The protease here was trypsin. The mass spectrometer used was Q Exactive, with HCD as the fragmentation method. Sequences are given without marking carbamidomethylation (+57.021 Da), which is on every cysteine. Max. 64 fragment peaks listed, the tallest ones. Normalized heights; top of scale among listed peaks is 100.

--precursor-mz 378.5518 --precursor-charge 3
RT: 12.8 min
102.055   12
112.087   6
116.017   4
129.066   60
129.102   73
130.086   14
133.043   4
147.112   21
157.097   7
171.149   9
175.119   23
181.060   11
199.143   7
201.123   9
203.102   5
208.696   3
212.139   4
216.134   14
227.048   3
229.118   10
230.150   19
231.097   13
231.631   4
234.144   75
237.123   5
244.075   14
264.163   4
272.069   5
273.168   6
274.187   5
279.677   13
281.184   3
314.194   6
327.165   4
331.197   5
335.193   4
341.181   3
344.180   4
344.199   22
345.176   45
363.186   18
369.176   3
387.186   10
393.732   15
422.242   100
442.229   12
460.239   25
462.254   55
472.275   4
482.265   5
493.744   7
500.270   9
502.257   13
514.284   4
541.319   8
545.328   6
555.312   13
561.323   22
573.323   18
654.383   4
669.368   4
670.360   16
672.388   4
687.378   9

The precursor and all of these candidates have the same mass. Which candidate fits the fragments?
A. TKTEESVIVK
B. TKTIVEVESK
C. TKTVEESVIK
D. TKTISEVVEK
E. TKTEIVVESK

The answer is E, TKTEIVVESK.

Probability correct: 99%
Fragment assignments: 102.055 -> Imm-E | 129.102 -> y1-H2O | 130.086 -> y1-NH3 | 147.112 -> y1 | 157.097 -> b3-H2O²⁺ | 171.149 -> internal VV-CO | 199.143 -> internal VV | 201.123 -> internal VE-CO | 203.102 -> internal TE-CO | 212.139 -> b2-H2O | 216.134 -> y2-H2O | 229.118 -> internal VE | 230.150 -> b2 | 231.097 -> internal TE | 231.631 -> y4²⁺ | 234.144 -> y2 | 331.197 -> b3 | 344.180 -> internal TEI | 345.176 -> y3-H2O | 363.186 -> y3 | 442.229 -> b4-H2O | 460.239 -> b4 | 462.254 -> y4 | 472.275 -> internal KTEI | 545.328 -> a5 | 555.312 -> b5-H2O | 561.323 -> y5 | 573.323 -> b5 | 654.383 -> b6-H2O | 672.388 -> b6